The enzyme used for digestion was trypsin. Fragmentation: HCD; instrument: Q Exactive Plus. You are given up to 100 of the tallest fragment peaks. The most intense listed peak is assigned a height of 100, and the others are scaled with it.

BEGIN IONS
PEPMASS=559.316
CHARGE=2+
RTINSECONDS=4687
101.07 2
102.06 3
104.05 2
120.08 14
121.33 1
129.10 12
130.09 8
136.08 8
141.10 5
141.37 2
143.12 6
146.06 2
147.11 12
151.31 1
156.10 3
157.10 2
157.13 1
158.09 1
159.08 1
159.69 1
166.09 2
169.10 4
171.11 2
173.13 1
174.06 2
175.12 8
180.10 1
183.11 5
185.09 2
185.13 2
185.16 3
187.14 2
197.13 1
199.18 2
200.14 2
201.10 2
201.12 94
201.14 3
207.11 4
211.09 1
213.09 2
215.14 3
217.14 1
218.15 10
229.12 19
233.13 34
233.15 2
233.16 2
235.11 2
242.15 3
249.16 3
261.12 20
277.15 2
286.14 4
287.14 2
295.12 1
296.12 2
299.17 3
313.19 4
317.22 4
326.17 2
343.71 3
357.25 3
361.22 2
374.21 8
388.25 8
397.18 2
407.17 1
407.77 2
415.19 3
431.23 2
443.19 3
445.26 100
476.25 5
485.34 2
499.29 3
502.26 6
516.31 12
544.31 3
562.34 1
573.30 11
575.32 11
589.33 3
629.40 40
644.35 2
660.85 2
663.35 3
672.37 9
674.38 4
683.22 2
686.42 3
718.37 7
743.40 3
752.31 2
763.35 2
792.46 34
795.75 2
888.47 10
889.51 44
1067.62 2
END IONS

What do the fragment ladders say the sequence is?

Precursor at m/z 559.316 and 2+, hence neutral mass 1116.617 Da.

y series, C-terminal residue first, counted from water plus a proton (19.018):
y1 147.11: +128.09 = K
y2 218.15: +71.04 = A
y3 317.22: +99.07 = V
y4 388.25: +71.03 = A
y5 516.31: +128.06 = Q
y6 629.40: +113.09 = L/I
y7 792.46: +163.06 = Y
y8 889.51: +97.05 = P
Last y ion to whole peptide (MH+): 228.11 = tentatively D + L/I, or E + V, order unknown

b series from the N-terminal end, starting value H+ (1.007):
b2 229.12: +228.11 = tentatively D + L/I, or E + V, or M + P, order unknown
b3 326.17: +97.05 = P

What the steps support is {228.11}PYLQAVAK; they leave the rest open. Read L as L or I.

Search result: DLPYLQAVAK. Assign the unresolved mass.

- DL: calculated 228.111, observed 228.11
The peptide's calculated mass is 1116.618 Da.

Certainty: firm, 99%
Ion assignments:
- 445.26: y8^2+
- 201.12: a2
- 889.51: y8
- 629.40: y6
- 792.46: y7
- 233.13: PY-28 internal
- 261.12: PY internal
- 229.12: b2
- 147.11: y1
- 516.31: y5
- 129.10: y1-18
- 573.30: PYLQA internal
- 218.15: y2
- 672.37: PYLQAV internal
- 136.08: imm Y
- 388.25: y4
- 374.21: LPY internal
- 130.09: y1-17
- 143.12: AV-28 internal
- 502.26: PYLQ internal
- 476.25: YLQA internal
- 313.19: LQA internal
- 317.22: y3
- 242.15: LQ internal
- 499.29: y5-17
- 299.17: QAV internal
- 249.16: YL-28 internal
- 171.11: AV internal
- 101.07: imm Q
- 200.14: y2-18
- 277.15: YL internal
- 326.17: b3